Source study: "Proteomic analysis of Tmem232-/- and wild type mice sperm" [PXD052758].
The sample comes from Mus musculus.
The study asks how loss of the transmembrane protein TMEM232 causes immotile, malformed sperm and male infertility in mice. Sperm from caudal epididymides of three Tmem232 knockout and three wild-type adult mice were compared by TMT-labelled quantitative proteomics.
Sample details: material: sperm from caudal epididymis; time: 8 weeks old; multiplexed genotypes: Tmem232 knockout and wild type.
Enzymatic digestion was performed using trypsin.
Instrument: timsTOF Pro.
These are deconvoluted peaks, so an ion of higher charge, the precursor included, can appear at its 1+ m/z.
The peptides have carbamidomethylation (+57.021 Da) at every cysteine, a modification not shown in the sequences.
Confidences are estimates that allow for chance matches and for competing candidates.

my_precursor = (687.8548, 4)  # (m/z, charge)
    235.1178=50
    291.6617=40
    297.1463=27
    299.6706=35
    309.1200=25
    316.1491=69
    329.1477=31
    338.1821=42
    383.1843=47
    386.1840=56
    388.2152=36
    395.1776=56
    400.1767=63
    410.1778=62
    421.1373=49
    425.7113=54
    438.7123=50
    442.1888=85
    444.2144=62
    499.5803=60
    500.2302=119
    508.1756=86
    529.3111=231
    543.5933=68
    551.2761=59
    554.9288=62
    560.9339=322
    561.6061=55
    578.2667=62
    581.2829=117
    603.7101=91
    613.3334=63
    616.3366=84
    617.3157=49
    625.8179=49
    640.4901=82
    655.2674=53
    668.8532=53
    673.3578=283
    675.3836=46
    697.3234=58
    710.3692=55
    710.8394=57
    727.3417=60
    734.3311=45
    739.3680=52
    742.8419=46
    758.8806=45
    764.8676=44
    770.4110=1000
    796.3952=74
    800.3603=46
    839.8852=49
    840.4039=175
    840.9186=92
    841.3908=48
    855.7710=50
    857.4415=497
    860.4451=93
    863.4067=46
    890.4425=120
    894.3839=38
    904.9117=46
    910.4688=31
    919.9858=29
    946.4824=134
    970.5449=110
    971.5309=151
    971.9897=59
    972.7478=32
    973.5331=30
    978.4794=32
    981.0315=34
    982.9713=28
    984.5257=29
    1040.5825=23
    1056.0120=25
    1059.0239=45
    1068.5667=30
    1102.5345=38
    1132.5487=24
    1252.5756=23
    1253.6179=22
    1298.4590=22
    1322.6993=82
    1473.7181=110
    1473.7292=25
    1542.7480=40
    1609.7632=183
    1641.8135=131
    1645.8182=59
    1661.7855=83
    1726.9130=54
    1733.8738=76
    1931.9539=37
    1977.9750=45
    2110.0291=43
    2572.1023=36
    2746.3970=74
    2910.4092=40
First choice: HPGAHQGNLASSLHSNAVISPGSPSLGR
Certainty: very likely, 90%
Calculated mass: 2747.3852 Da
Error: +1.8 ppm
Explained intensity: 38%
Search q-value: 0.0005
Neutral mass: 2747.390 Da
Order not shown by the fragments: H1-P2, G3-H5, Q6-N8, L9-A17, P24-R28
Peak identities:
b2 235.1178
y6-H2O²⁺ 299.6706
int(SLH) 338.1821
b8²⁺ 400.1767
int(HSNA) 410.1778
b5 500.2302
y5 529.3111
y6 616.3366
y7 673.3578
y8 770.4110
b17²⁺ 840.4039
y9 857.4415
y19-NH3²⁺ 910.4688
b19²⁺ 946.4824
y10 970.5449
b13-NH3 1253.6179
b17-H2O 1661.7855